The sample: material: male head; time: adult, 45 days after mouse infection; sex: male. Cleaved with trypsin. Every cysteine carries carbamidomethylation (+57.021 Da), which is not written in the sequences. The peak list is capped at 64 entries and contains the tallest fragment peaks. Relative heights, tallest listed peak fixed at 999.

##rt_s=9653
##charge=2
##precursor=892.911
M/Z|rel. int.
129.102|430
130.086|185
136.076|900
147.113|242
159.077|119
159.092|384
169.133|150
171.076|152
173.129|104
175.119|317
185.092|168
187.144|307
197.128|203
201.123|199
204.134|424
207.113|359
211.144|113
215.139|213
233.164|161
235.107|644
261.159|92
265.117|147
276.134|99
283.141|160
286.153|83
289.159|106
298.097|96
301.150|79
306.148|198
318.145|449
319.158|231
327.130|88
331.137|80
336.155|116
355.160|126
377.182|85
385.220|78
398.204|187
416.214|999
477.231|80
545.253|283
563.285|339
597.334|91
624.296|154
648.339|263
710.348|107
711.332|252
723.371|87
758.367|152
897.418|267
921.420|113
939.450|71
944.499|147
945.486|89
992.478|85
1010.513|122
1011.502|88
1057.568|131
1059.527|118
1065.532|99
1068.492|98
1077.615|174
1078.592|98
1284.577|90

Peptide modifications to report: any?
Yes, it carries oxidation on M6.

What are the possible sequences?
STFLSM[Oxidation]YTQFFPDGK (prob. 0.99)

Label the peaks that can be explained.
129.102 is y1-H2O; 130.086 is y1-NH3; 136.076 is immonium Y; 147.113 is y1; 171.076 is b2-H2O; 204.134 is y2; 301.150 is y3-H2O; 318.145 is b3-H2O; 319.158 is y3; 336.155 is b3; 377.182 is internal TQF; 398.204 is y4-H2O; 416.214 is y4; 563.285 is y5; 710.348 is y6; 939.450 is y8

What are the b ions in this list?
b3.

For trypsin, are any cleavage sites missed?
Zero missed sites.

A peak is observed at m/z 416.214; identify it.
The annotation at m/z 416.214 is y4, which stands for the last 4 residues (PDGK), charge 1+.